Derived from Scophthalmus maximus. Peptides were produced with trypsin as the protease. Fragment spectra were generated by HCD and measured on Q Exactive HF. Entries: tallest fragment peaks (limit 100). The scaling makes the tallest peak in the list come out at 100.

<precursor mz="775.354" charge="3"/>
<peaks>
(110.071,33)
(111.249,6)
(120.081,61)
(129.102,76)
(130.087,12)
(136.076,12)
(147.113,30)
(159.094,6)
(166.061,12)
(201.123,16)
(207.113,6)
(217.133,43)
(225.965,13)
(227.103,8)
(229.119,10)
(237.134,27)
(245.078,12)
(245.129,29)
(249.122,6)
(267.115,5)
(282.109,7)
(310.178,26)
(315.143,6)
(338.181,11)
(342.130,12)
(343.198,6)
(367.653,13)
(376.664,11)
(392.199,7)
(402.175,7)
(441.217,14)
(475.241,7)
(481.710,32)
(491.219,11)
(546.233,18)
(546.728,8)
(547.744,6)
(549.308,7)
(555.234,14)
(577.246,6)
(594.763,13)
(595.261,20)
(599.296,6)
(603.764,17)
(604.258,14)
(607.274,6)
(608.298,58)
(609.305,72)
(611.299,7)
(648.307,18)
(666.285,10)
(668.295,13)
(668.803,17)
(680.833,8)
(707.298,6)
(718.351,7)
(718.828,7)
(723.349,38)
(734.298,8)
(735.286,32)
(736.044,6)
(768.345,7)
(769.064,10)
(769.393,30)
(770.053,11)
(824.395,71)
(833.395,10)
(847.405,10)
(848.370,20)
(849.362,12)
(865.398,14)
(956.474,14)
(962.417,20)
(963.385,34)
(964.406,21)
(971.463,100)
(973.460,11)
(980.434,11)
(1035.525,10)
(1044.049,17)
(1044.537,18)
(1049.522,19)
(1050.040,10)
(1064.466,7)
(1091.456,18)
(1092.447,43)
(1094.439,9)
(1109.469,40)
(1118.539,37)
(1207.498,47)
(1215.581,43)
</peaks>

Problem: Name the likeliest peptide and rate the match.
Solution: QWGHNELDEPFFTNPAMYK 0.99

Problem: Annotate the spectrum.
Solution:
  971.463 y8
  129.102 y1-H2O
  609.305 y5
  824.395 y7
  120.081 imm. F
  608.298 y10^2+
  1092.447 b9-NH3
  1215.581 y10
  217.133 int(PF-CO)
  1109.469 b9
  723.349 y6
  1118.539 y9
  963.385 b8-NH3
  110.071 imm. H
  735.286 b6-NH3
  481.710 b8-H2O^2+
  147.113 y1
  245.129 int(PF)
  310.178 y2
  848.370 b7-NH3
  962.417 b8-H2O
  595.261 b10-NH3^2+
  546.233 b9-H2O^2+
  1091.456 b9-H2O
  603.764 b10^2+
  201.123 int(LD-CO)
  441.217 y3
  555.234 b9^2+
  865.398 b7
  594.763 b10-H2O^2+
  668.295 b11-H2O^2+
  367.653 b6-H2O^2+
  130.087 y1-NH3
  245.078 int(DE)
  849.362 b14-H2O^2+
  136.076 imm. Y
  342.130 int(DEP)
  980.434 b8
  491.219 b4-H2O
  376.664 b6^2+
  229.119 int(LD)
  546.728 b9-NH3^2+
  227.103 int(EP)
  734.298 b6-H2O
  392.199 int(PFF)
  599.296 y10-H2O^2+
  159.094 imm. W
  315.143 b2
  249.122 int(FT)

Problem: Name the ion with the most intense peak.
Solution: m/z 971.463 = y8; the last 8 residues (FTNPAMYK), charge 1+.

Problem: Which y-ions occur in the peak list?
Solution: y1, y2, y3, y5, y6, y7, y8, y9 and y10.

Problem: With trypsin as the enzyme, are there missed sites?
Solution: No missed sites.

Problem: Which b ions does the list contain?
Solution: b2, b6, b7, b8, b9 and b10.